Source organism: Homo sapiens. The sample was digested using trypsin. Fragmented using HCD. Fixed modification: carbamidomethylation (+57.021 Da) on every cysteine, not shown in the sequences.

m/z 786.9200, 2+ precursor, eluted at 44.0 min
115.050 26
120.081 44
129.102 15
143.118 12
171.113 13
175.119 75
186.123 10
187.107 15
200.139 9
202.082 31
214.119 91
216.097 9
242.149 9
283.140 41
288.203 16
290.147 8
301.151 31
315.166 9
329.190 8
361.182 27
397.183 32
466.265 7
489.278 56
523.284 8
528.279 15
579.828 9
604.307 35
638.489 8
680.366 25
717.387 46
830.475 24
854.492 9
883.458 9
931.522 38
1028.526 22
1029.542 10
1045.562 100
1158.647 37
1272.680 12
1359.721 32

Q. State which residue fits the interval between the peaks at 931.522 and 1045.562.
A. Delta = 114.040; match: asparagine (N) (residue mass 114.043).

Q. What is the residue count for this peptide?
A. 14 amino acid residues.

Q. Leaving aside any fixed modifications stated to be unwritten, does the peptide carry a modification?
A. Yes, the peptide carries carbamylation on the N-terminus.

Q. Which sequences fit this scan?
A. [Carbamyl]-AVSNINTLLDKADR, 99%

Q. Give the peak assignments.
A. 115.050 = b1 | 175.119 = y1 | 186.123 = a2 | 187.107 = internal VS | 200.139 = internal KA | 202.082 = internal SN | 214.119 = b2 | 216.097 = internal NT | 283.140 = b3-H2O | 290.147 = y2 | 301.151 = b3 | 315.166 = internal SNI | 361.182 = y3 | 397.183 = b4-H2O | 466.265 = y8^2 | 489.278 = y4 | 523.284 = y9^2 | 528.279 = b5 | 579.828 = y10^2 | 604.307 = y5 | 680.366 = y12^2 | 717.387 = y6 | 830.475 = y7 | 931.522 = y8 | 1028.526 = y9-NH3 | 1045.562 = y9 | 1158.647 = y10 | 1272.680 = y11 | 1359.721 = y12

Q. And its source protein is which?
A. E3 ubiquitin-protein ligase UBR4 (UBR4, Q5T4S7), residues 3735 to 3748.

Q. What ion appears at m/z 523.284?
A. m/z 523.284 is labelled y9^2, which refers to the last 9 residues (NTLLDKADR), charge 2+.

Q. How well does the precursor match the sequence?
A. Theoretical m/z = 786.9206, thus error = -0.8 ppm.